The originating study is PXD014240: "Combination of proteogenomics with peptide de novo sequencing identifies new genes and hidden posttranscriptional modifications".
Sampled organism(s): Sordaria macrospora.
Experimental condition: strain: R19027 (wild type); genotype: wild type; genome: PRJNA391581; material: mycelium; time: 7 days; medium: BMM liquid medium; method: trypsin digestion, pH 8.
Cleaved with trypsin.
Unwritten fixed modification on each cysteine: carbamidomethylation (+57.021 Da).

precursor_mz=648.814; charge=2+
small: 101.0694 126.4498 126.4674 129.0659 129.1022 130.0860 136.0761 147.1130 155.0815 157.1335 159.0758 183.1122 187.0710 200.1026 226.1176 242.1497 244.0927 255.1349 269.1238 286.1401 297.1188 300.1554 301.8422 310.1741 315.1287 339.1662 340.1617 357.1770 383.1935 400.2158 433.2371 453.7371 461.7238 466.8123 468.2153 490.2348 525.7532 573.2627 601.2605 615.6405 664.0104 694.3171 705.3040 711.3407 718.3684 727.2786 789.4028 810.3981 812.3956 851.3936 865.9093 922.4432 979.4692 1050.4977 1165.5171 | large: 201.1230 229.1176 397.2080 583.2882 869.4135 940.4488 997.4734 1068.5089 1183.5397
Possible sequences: {"LDAGAGTQWSYK": 0.99}
Monoisotopic mass: 1295.6146 Da
Cleavages seen: 11 of 11
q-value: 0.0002
Protein's organism: Sordaria macrospora
Neutral mass: 1295.613 Da
Cleavage: one end was not made by the enzyme
Residues the ladder does not order: none
Ions assigned:
869.4135,y7
229.1176,b2
997.4734,y9
1068.5089,y10
583.2882,y4
940.4488,y8
201.1230,a2
397.2080,y3
1183.5397,y11
812.3956,y6
315.1287,DAGA internal
244.0927,DAG internal
129.1022,y1-H2O
147.1130,y1
310.1741,y2
711.3407,y5
129.0659,AG internal
300.1554,b3
357.1770,b4
101.0694,immonium Q
525.7532,y10-H2O^2
200.1026,AGA internal
130.0860,y1-NH3
159.0758,GT internal
979.4692,y9-H2O
136.0761,immonium Y
694.3171,y5-NH3
922.4432,y8-H2O
1165.5171,y11-H2O
461.7238,y8-H2O^2
339.1662,b4-H2O
1050.4977,y10-H2O
187.0710,DA internal
490.2348,y9-H2O^2